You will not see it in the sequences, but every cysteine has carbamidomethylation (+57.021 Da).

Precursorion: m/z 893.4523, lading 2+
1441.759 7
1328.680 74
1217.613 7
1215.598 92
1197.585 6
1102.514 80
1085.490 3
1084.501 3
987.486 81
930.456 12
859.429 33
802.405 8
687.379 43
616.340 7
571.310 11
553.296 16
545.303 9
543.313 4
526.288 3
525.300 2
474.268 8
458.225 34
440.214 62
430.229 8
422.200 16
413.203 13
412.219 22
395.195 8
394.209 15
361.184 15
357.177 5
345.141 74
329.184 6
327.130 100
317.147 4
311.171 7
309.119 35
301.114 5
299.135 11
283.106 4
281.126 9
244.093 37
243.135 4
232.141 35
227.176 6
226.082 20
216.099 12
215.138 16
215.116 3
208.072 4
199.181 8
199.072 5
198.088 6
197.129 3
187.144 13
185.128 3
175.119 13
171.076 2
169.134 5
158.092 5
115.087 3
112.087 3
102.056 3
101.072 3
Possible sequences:
1. ENTIIIDGAGDAAAIEGR (confidence 0.99)
Mods: none
Molecular formula: C74H124N22O29
Calculated mass: 1784.8905 Da
Cleavages seen: 15 of 17
Protein: Chaperonin GroEL (groEL, Q0KDR7)
Location: 328-345
Organism: Cupriavidus necator
Measured neutral mass: 1784.890 Da
Order not fixed by the main ion series: E1-N2, G8-A9
Ion assignments:
102.056 → a1
112.087 → imm. R-NH3
158.092 → y1-NH3
175.119 → y1
185.128 → AI internal
187.144 → TI-CO internal
197.129 → TI-H2O internal
199.181 → II-CO internal
215.116 → y2-NH3
215.138 → TI internal
216.099 → a2
226.082 → b2-H2O
227.176 → II internal
232.141 → y2
243.135 → IE internal
244.093 → b2
301.114 → DGAG internal
311.171 → NTI-H2O internal
317.147 → a3
327.130 → b3-H2O
329.184 → NTI internal
345.141 → b3
357.177 → IDGA internal
361.184 → y3
430.229 → a4
440.214 → b4-H2O
458.225 → b4
474.268 → y4
543.313 → a5
545.303 → y5
553.296 → b5-H2O
571.310 → b5
616.340 → y6
687.379 → y7
802.405 → y8
859.429 → y9
987.486 → y11
1084.501 → y12-H2O
1085.490 → y12-NH3
1102.514 → y12
1197.585 → y13-H2O
1215.598 → y13
1328.680 → y14
1441.759 → y15

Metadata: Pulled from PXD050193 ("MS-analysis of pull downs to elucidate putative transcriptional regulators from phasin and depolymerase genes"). The biological material was derived from Cupriavidus necator H16. Promoter pull-down assays with crude protein extracts of a Ralstonia eutropha (Cupriavidus necator) H16-derived PHA copolymer-producing strain were used to find putative transcriptional regulators of the phasin gene phaP1 and the depolymerase genes phaZ3 and phaZ5. Extracts came from the growth phase (24 h, basal PHA) and the PHA-accumulation phase (72 h) on canola oil. Conditions of this sample: strain: Re2058/pCB113 (derived from H16); material: promoter pull-down eluate from crude protein extract; medium: mineral salts medium with canola oil and urea; treatment: promoter DNA pull-down. Cleaved with trypsin. Which instrument? Q Exactive HF. Multiply charged fragments may be listed at their singly charged m/z, since the data were charge-deconvoluted.